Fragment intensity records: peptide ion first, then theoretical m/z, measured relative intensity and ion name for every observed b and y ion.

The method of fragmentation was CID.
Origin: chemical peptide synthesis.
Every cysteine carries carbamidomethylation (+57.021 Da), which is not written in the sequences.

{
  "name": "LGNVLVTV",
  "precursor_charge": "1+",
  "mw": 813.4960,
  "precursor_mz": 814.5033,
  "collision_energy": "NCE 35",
  "productMz": [596.377, 697.424, 497.308, 431.286, 384.224, 701.419, 285.156, 644.398, 318.202],
  "rel": [1000, 660, 200, 100, 90, 70, 40, 20, 10],
  "assignment": ["b6", "b7", "b5", "y4", "b4", "y7", "b3", "y6", "y3"]
}

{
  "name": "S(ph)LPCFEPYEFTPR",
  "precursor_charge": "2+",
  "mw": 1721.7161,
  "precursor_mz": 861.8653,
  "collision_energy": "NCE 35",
  "productMz": [721.824, 909.446, 673.298, 814.284, 1038.489, 373.219, 520.288, 685.242, 1185.557, 1345.588, 649.330],
  "rel": [1000, 220, 120, 120, 80, 40, 40, 40, 40, 40, 20],
  "assignment": ["y11^2+", "y7", "y10^2+", "b6", "y8", "y3", "y4", "b5", "y9", "y10", "y5"]
}

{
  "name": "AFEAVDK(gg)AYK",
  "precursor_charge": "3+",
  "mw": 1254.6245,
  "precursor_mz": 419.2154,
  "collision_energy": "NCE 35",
  "productMz": [519.267, 191.110, 219.113, 381.213, 454.745, 369.693, 592.801, 310.176, 738.378, 312.179, 348.155, 518.261, 623.351, 147.113, 555.267, 837.446, 438.217, 473.735, 633.288],
  "rel": [1000, 380, 300, 170, 170, 130, 130, 100, 80, 60, 60, 60, 60, 30, 20, 20, 10, 10, 10],
  "assignment": ["y8^2+", "y3^2+", "b2", "y3", "y7^2+", "y5^2+", "y9^2+", "y2", "y5", "y4^2+", "b3", "b5", "y4", "y1", "b9^2+", "y6", "b7^2+", "b8^2+", "b6"]
}

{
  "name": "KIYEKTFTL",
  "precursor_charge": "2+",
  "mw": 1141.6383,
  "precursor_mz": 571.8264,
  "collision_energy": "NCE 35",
  "productMz": [901.467, 1014.551, 506.279, 738.403, 609.361, 910.503, 233.150, 534.292, 662.387, 242.186, 763.435, 405.250, 455.755, 380.218, 481.266, 1011.551],
  "rel": [1000, 540, 170, 160, 150, 150, 120, 120, 120, 100, 80, 70, 40, 20, 20, 20],
  "assignment": ["y7", "y8", "b8^2+", "y6", "y5", "b7", "y2", "b4", "b5", "b2", "b6", "b3", "b7^2+", "y3", "y4", "b8"]
}